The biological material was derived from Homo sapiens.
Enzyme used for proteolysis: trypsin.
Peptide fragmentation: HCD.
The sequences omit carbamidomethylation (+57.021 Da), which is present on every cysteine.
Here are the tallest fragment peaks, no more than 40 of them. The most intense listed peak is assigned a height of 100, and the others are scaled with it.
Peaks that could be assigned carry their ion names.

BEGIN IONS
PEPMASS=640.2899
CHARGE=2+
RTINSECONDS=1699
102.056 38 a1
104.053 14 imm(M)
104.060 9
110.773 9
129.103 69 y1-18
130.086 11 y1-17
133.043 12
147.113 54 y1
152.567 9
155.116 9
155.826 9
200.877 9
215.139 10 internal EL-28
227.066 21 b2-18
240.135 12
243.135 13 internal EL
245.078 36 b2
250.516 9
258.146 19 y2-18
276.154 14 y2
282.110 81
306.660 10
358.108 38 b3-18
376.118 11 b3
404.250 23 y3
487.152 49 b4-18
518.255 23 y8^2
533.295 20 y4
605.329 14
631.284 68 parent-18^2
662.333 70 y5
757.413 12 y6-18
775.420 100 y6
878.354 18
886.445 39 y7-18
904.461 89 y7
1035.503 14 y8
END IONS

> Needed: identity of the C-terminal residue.
K = lysine.

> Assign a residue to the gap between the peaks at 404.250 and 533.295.
Observed difference: 129.045. Matching residue: glutamate (E). Residue mass: 129.043.

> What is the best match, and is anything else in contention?
#1 EN(+0.98)MELEEKEK (confidence 99%)

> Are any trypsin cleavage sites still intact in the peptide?
1, located after K8.

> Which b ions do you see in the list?
b2 and b3.

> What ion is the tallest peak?
The ion observed at m/z 775.420 is y6. It represents the last 6 residues (LEEKEK), charge 1+.

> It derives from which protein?
SWI/SNF-related matrix-associated actin-dependent regulator of chromatin subfamily A member 5 (SMARCA5, O60264), residues 1011 to 1020.